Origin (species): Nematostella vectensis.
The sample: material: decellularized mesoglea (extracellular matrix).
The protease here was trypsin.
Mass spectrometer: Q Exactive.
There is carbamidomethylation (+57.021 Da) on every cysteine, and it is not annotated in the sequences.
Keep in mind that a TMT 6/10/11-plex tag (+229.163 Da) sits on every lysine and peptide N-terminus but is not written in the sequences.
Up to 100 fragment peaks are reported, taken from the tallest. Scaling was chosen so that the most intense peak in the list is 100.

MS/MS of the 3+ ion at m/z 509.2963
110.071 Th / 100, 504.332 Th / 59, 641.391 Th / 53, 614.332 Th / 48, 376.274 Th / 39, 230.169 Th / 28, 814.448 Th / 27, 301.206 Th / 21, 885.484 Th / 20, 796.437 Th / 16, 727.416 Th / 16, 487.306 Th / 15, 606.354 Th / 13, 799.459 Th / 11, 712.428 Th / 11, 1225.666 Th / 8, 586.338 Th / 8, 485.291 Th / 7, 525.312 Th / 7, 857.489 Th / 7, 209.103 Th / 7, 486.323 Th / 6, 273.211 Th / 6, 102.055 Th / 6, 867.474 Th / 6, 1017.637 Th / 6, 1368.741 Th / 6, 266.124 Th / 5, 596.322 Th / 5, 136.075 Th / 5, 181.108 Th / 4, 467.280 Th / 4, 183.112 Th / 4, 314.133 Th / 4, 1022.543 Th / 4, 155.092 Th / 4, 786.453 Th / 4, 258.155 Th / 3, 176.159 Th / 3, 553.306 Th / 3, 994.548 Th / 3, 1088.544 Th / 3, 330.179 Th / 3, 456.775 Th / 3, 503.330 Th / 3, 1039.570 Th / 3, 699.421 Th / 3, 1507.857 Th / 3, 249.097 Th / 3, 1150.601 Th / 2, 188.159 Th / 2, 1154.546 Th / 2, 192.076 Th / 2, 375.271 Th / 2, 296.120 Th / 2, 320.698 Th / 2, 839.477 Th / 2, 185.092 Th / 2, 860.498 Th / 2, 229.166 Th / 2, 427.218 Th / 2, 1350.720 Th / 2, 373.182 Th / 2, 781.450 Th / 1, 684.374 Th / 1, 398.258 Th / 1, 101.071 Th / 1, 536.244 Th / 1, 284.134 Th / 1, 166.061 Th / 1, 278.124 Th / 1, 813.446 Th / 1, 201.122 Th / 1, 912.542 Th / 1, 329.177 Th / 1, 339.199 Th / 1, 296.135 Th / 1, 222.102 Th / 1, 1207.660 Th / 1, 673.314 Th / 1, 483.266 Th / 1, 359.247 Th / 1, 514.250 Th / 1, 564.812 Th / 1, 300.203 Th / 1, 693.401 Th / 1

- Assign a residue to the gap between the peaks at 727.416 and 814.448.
  The separation is 87.032, consistent with serine (S) at residue mass 87.032.

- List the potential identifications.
  APSELSAHQK (99%)

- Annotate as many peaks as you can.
  101.07 imm(Q); 102.06 imm(E); 110.07 imm(H); 181.11 int. AH-CO; 183.11 int. LS-H2O; 185.09 int. PS; 201.12 int. LS; 209.10 int. AH; 230.17 whole tag; 266.12 int. HQ; 273.21 a(1); 278.12 int. SAH-H2O; 296.14 int. SAH; 301.21 b(1); 314.13 int. PSE; 359.25 y(1)-NH3; 376.27 y(1); 398.26 b(2); 427.22 int. PSEL; 456.78 y(6)++; 467.28 b(3)-H2O; 485.29 b(3); 486.32 y(2)-H2O; 487.31 y(2)-NH3; 504.33 y(2); 514.25 int. PSELS; 564.81 y(8)++; 586.34 a(4); 596.32 b(4)-H2O; 614.33 b(4); 641.39 y(3); 699.42 a(5); 712.43 y(4); 727.42 b(5); 781.45 y(5)-H2O; 786.45 a(6); 796.44 b(6)-H2O; 799.46 y(5); 814.45 b(6); 857.49 a(7); 867.47 b(7)-H2O; 885.48 b(7); 912.54 y(6); 994.55 a(8); 1022.54 b(8); 1150.60 b(9); 1207.66 y(9)-H2O; 1225.67 y(9)

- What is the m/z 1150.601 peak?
  Peak m/z 1150.601 -> b(9): the first 9 residues (APSELSAHQ), charge 1+.

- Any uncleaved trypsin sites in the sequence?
  There are none.

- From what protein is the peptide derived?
  Uncharacterized protein (NEMVEDRAFT_v1g212635, A7SI53), residues 740 to 749 (other genes whose proteins hold it: 1).